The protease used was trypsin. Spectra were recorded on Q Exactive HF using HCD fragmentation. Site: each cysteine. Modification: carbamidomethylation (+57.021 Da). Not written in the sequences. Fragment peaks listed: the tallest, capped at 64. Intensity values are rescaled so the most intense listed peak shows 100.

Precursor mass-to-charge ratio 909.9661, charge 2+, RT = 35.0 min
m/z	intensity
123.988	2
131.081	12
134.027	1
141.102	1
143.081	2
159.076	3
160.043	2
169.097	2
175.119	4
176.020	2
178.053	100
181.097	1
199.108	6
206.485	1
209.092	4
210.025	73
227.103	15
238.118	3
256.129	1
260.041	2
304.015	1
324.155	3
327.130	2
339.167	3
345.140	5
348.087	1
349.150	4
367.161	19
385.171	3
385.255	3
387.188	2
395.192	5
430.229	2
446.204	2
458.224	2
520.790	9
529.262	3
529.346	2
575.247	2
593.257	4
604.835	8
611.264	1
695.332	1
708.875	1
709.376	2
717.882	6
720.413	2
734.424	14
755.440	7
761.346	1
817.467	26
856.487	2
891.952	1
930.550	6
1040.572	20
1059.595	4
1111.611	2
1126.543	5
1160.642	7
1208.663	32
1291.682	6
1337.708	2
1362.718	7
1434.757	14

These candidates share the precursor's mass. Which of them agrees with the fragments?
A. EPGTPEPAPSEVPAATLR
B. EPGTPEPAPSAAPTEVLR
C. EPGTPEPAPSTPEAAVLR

EPGTPEPAPSTPEAAVLR (C). A count of matched b and y ions gives 13 for A, 13 for B and 15 for C.

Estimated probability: 99%
What each peak is:
175.119 → y1
529.346 → y5
755.440 → y7
856.487 → y8
1040.572 → y10
520.790 → y10++
1111.611 → y11
1208.663 → y12
604.835 → y12++
1337.708 → y13
1434.757 → y14
717.882 → y14++
227.103 → b2
385.171 → b4
611.264 → b6
708.875 → y14-H2O++
709.376 → y14-NH3++
209.092 → b2-H2O
367.161 → b4-H2O
593.257 → b6-H2O
761.346 → b8-H2O
199.108 → a2
256.129 → a3
324.155 → int. PEP
395.192 → int. PEPA